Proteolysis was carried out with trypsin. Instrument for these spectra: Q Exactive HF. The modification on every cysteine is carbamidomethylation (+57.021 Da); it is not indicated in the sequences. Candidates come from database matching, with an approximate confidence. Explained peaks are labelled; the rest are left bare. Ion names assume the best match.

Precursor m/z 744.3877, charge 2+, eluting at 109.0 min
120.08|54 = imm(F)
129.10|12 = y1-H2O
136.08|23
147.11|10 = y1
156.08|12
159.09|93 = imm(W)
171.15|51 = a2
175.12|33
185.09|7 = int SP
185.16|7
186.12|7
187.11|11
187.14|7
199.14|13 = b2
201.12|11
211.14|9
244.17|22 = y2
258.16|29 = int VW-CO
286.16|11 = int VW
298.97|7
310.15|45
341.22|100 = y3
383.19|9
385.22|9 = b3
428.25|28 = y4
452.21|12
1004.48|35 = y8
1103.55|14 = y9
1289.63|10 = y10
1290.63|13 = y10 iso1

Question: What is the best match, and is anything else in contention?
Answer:
1. VVWVNEWFSPPK - 0.99